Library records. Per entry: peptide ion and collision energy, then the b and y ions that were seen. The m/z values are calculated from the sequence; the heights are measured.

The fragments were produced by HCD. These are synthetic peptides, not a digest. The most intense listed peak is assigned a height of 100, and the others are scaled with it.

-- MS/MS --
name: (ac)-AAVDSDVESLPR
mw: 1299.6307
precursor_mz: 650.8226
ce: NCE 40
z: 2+
• productMz: 175.119 | i: 43 | assignment: y1
• productMz: 185.092 | i: 83 | assignment: b2
• productMz: 272.172 | i: 79 | assignment: y2
• productMz: 284.160 | i: 34 | assignment: b3
• productMz: 385.256 | i: 19 | assignment: y3
• productMz: 399.187 | i: 6 | assignment: b4
• productMz: 472.288 | i: 65 | assignment: y4
• productMz: 486.219 | i: 1 | assignment: b5
• productMz: 509.246 | i: 1 | assignment: y9^2
• productMz: 601.330 | i: 44 | assignment: y5
• productMz: 700.399 | i: 80 | assignment: y6
• productMz: 815.426 | i: 22 | assignment: y7
• productMz: 902.458 | i: 61 | assignment: y8
• productMz: 1017.485 | i: 100 | assignment: y9
• productMz: 1116.553 | i: 8 | assignment: y10

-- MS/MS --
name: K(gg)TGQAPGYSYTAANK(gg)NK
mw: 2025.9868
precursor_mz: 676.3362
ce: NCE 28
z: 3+
• productMz: 147.113 | i: 5 | assignment: y1
• productMz: 261.156 | i: 13 | assignment: y2
• productMz: 344.193 | i: 12 | assignment: b2
• productMz: 344.690 | i: 3 | assignment: y5^2
• productMz: 349.185 | i: 3 | assignment: b6^2
• productMz: 377.696 | i: 7 | assignment: b7^2
• productMz: 380.209 | i: 7 | assignment: y6^2
• productMz: 401.214 | i: 2 | assignment: b3
• productMz: 430.733 | i: 19 | assignment: y7^2
• productMz: 459.227 | i: 10 | assignment: b8^2
• productMz: 502.743 | i: 20 | assignment: b9^2
• productMz: 503.294 | i: 10 | assignment: y3
• productMz: 512.265 | i: 15 | assignment: y8^2
• productMz: 529.273 | i: 14 | assignment: b4
• productMz: 555.781 | i: 9 | assignment: y9^2
• productMz: 584.275 | i: 8 | assignment: b10^2
• productMz: 600.310 | i: 88 | assignment: b5
• productMz: 617.337 | i: 46 | assignment: y4
• productMz: 634.799 | i: 19 | assignment: b11^2
• productMz: 637.312 | i: 3 | assignment: y10^2
• productMz: 665.823 | i: 2 | assignment: y11^2
• productMz: 670.318 | i: 39 | assignment: b12^2
• productMz: 688.374 | i: 89 | assignment: y5
• productMz: 705.836 | i: 14 | assignment: b13^2
• productMz: 714.349 | i: 38 | assignment: y12^2
• productMz: 749.868 | i: 12 | assignment: y13^2
• productMz: 754.384 | i: 37 | assignment: b7
• productMz: 759.411 | i: 95 | assignment: y6
• productMz: 842.408 | i: 8 | assignment: y15^2
• productMz: 860.458 | i: 100 | assignment: y7
• productMz: 883.926 | i: 4 | assignment: b15^2
• productMz: 892.932 | i: 2 | assignment: y16^2
• productMz: 917.448 | i: 31 | assignment: b8
• productMz: 940.948 | i: 1 | assignment: b16^2
• productMz: 1004.480 | i: 34 | assignment: b9
• productMz: 1023.522 | i: 29 | assignment: y8
• productMz: 1110.554 | i: 27 | assignment: y9
• productMz: 1167.543 | i: 12 | assignment: b10
• productMz: 1268.591 | i: 2 | assignment: b11
• productMz: 1273.617 | i: 2 | assignment: y10
• productMz: 1330.639 | i: 4 | assignment: y11
• productMz: 1410.665 | i: 1 | assignment: b13
• productMz: 1427.691 | i: 3 | assignment: y12

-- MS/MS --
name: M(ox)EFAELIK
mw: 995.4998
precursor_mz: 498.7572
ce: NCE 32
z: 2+
• productMz: 147.113 | i: 100 | assignment: y1
• productMz: 260.197 | i: 52 | assignment: y2
• productMz: 277.085 | i: 41 | assignment: b2
• productMz: 360.718 | i: 5 | assignment: y6^2
• productMz: 373.281 | i: 37 | assignment: y3
• productMz: 424.154 | i: 23 | assignment: b3
• productMz: 495.191 | i: 4 | assignment: b4
• productMz: 502.324 | i: 27 | assignment: y4
• productMz: 573.361 | i: 64 | assignment: y5
• productMz: 624.233 | i: 7 | assignment: b5
• productMz: 720.429 | i: 62 | assignment: y6
• productMz: 737.317 | i: 3 | assignment: b6
• productMz: 849.472 | i: 16 | assignment: y7

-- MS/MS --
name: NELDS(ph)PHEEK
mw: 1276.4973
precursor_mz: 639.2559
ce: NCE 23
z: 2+
• productMz: 147.113 | i: 10 | assignment: y1
• productMz: 244.093 | i: 100 | assignment: b2
• productMz: 276.155 | i: 22 | assignment: y2
• productMz: 357.177 | i: 44 | assignment: b3
• productMz: 405.198 | i: 11 | assignment: y3
• productMz: 461.171 | i: 2 | assignment: y7^2
• productMz: 472.204 | i: 22 | assignment: b4
• productMz: 517.713 | i: 32 | assignment: y8^2
• productMz: 806.308 | i: 33 | assignment: y6
• productMz: 873.314 | i: 9 | assignment: b7
• productMz: 921.335 | i: 78 | assignment: y7
• productMz: 1002.356 | i: 19 | assignment: b8
• productMz: 1034.419 | i: 94 | assignment: y8
• productMz: 1131.399 | i: 14 | assignment: b9

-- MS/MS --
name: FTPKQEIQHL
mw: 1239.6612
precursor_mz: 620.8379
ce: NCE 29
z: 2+
• productMz: 249.123 | i: 12 | assignment: b2
• productMz: 269.161 | i: 21 | assignment: y2
• productMz: 397.219 | i: 3 | assignment: y3
• productMz: 448.253 | i: 6 | assignment: y7^2
• productMz: 486.761 | i: 1 | assignment: b8^2
• productMz: 496.780 | i: 100 | assignment: y8^2
• productMz: 510.303 | i: 3 | assignment: y4
• productMz: 547.304 | i: 9 | assignment: y9^2
• productMz: 555.291 | i: 8 | assignment: b9^2
• productMz: 602.330 | i: 2 | assignment: b5
• productMz: 639.346 | i: 4 | assignment: y5
• productMz: 731.372 | i: 1 | assignment: b6
• productMz: 767.405 | i: 10 | assignment: y6
• productMz: 844.456 | i: 2 | assignment: b7
• productMz: 895.500 | i: 4 | assignment: y7
• productMz: 972.515 | i: 4 | assignment: b8
• productMz: 992.552 | i: 22 | assignment: y8

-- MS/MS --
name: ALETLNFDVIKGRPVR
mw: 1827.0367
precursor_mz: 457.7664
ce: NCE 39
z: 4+
• productMz: 175.119 | i: 52 | assignment: y1
• productMz: 185.128 | i: 38 | assignment: b2
• productMz: 292.685 | i: 7 | assignment: y5^2
• productMz: 356.732 | i: 20 | assignment: y6^2
• productMz: 371.240 | i: 25 | assignment: y3
• productMz: 396.240 | i: 4 | assignment: y10^3
• productMz: 413.275 | i: 24 | assignment: y7^2
• productMz: 415.219 | i: 3 | assignment: b4
• productMz: 462.809 | i: 99 | assignment: y8^2
• productMz: 520.322 | i: 59 | assignment: y9^2
• productMz: 584.363 | i: 10 | assignment: y5
• productMz: 593.856 | i: 71 | assignment: y10^2
• productMz: 650.878 | i: 100 | assignment: y11^2
• productMz: 707.420 | i: 28 | assignment: y12^2
• productMz: 712.458 | i: 13 | assignment: y6
• productMz: 757.944 | i: 7 | assignment: y13^2
• productMz: 825.542 | i: 5 | assignment: y7
• productMz: 1039.637 | i: 3 | assignment: y9

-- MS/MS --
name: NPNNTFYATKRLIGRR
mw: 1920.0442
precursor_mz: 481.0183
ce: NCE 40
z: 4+
• productMz: 175.119 | i: 100 | assignment: y1
• productMz: 212.103 | i: 20 | assignment: b2
• productMz: 300.207 | i: 2 | assignment: y7^3
• productMz: 307.708 | i: 2 | assignment: y5^2
• productMz: 326.146 | i: 6 | assignment: b3
• productMz: 331.220 | i: 2 | assignment: y2
• productMz: 333.889 | i: 7 | assignment: y8^3
• productMz: 357.568 | i: 23 | assignment: y9^3
• productMz: 385.759 | i: 3 | assignment: y6^2
• productMz: 388.242 | i: 6 | assignment: y3
• productMz: 411.923 | i: 41 | assignment: y10^3
• productMz: 449.806 | i: 7 | assignment: y7^2
• productMz: 460.946 | i: 16 | assignment: y11^3
• productMz: 494.628 | i: 6 | assignment: y12^3
• productMz: 500.330 | i: 27 | assignment: y8^2
• productMz: 535.849 | i: 54 | assignment: y9^2
• productMz: 541.237 | i: 2 | assignment: b5
• productMz: 614.410 | i: 1 | assignment: y5
• productMz: 617.381 | i: 46 | assignment: y10^2
• productMz: 690.915 | i: 15 | assignment: y11^2
• productMz: 741.439 | i: 7 | assignment: y12^2
• productMz: 798.460 | i: 2 | assignment: y13^2

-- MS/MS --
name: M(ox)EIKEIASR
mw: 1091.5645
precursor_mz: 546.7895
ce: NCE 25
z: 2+
• productMz: 277.085 | i: 50 | assignment: b2
• productMz: 390.169 | i: 75 | assignment: b3
• productMz: 408.751 | i: 25 | assignment: y7^2
• productMz: 446.272 | i: 25 | assignment: y4
• productMz: 575.315 | i: 75 | assignment: y5
• productMz: 703.410 | i: 100 | assignment: y6
• productMz: 816.494 | i: 50 | assignment: y7

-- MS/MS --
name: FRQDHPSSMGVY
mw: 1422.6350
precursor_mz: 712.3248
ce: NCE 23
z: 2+
• productMz: 182.081 | i: 3 | assignment: y1
• productMz: 281.150 | i: 2 | assignment: y2
• productMz: 434.707 | i: 3 | assignment: b7^2
• productMz: 469.212 | i: 5 | assignment: y4
• productMz: 478.223 | i: 6 | assignment: b8^2
• productMz: 543.743 | i: 9 | assignment: b9^2
• productMz: 547.262 | i: 7 | assignment: b4
• productMz: 556.244 | i: 1 | assignment: y5
• productMz: 572.254 | i: 57 | assignment: b10^2
• productMz: 621.788 | i: 100 | assignment: b11^2
• productMz: 684.321 | i: 38 | assignment: b5
• productMz: 740.328 | i: 23 | assignment: y7
• productMz: 781.374 | i: 1 | assignment: b6
• productMz: 868.406 | i: 3 | assignment: b7
• productMz: 877.387 | i: 2 | assignment: y8
• productMz: 955.438 | i: 2 | assignment: b8
• productMz: 1086.479 | i: 2 | assignment: b9
• productMz: 1143.500 | i: 3 | assignment: b10

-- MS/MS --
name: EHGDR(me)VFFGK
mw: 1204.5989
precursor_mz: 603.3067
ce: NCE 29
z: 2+
• productMz: 147.113 | i: 23 | assignment: y1
• productMz: 204.134 | i: 53 | assignment: y2
• productMz: 267.109 | i: 50 | assignment: b2
• productMz: 324.130 | i: 3 | assignment: b3
• productMz: 351.203 | i: 37 | assignment: y3
• productMz: 354.675 | i: 3 | assignment: b6^2
• productMz: 428.209 | i: 18 | assignment: b7^2
• productMz: 498.271 | i: 15 | assignment: y4
• productMz: 501.743 | i: 11 | assignment: b8^2
• productMz: 530.254 | i: 23 | assignment: b9^2
• productMz: 538.785 | i: 100 | assignment: y9^2
• productMz: 708.342 | i: 4 | assignment: b6
• productMz: 767.456 | i: 11 | assignment: y6
• productMz: 855.411 | i: 21 | assignment: b7
• productMz: 939.505 | i: 93 | assignment: y8
• productMz: 1002.479 | i: 28 | assignment: b8
• productMz: 1059.501 | i: 27 | assignment: b9

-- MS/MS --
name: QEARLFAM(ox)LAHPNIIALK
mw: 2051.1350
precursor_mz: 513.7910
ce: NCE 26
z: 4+
• productMz: 147.113 | i: 28 | assignment: y1
• productMz: 260.197 | i: 10 | assignment: y2
• productMz: 331.234 | i: 10 | assignment: y3
• productMz: 384.753 | i: 79 | assignment: y7^2
• productMz: 436.588 | i: 7 | assignment: y12^3
• productMz: 444.318 | i: 7 | assignment: y4
• productMz: 453.282 | i: 14 | assignment: y8^2
• productMz: 485.611 | i: 3 | assignment: y13^3
• productMz: 488.801 | i: 14 | assignment: y9^2
• productMz: 545.343 | i: 34 | assignment: y10^2
• productMz: 575.340 | i: 7 | assignment: y15^3
• productMz: 598.322 | i: 7 | assignment: b16^3
• productMz: 599.019 | i: 48 | assignment: y16^3
• productMz: 618.860 | i: 66 | assignment: y11^2
• productMz: 642.033 | i: 14 | assignment: y17^3
• productMz: 654.379 | i: 100 | assignment: y12^2
• productMz: 727.913 | i: 14 | assignment: y13^2
• productMz: 768.498 | i: 38 | assignment: y7
• productMz: 804.919 | i: 3 | assignment: b14^2
• productMz: 896.980 | i: 10 | assignment: b16^2
• productMz: 905.557 | i: 3 | assignment: y8

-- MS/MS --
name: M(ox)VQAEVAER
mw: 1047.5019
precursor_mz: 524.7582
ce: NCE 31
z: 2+
• productMz: 175.119 | i: 18 | assignment: y1
• productMz: 247.111 | i: 30 | assignment: b2
• productMz: 304.162 | i: 5 | assignment: y2
• productMz: 375.170 | i: 12 | assignment: b3
• productMz: 375.199 | i: 9 | assignment: y3
• productMz: 401.706 | i: 4 | assignment: y7^2
• productMz: 446.207 | i: 4 | assignment: b4
• productMz: 474.267 | i: 21 | assignment: y4
• productMz: 575.249 | i: 2 | assignment: b5
• productMz: 603.310 | i: 23 | assignment: y5
• productMz: 674.347 | i: 63 | assignment: y6
• productMz: 802.405 | i: 100 | assignment: y7
• productMz: 901.474 | i: 9 | assignment: y8

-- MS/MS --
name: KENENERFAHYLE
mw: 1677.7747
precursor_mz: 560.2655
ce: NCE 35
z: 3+
• productMz: 148.060 | i: 24 | assignment: y1
• productMz: 258.145 | i: 2 | assignment: b2
• productMz: 261.145 | i: 25 | assignment: y2
• productMz: 424.208 | i: 2 | assignment: y3
• productMz: 450.712 | i: 2 | assignment: b7^2
• productMz: 524.246 | i: 3 | assignment: b8^2
• productMz: 559.765 | i: 21 | assignment: b9^2
• productMz: 561.267 | i: 2 | assignment: y4
• productMz: 628.294 | i: 100 | assignment: b10^2
• productMz: 709.826 | i: 16 | assignment: b11^2
• productMz: 711.326 | i: 2 | assignment: y11^2
• productMz: 766.368 | i: 1 | assignment: b12^2
• productMz: 775.847 | i: 3 | assignment: y12^2
• productMz: 1118.522 | i: 4 | assignment: b9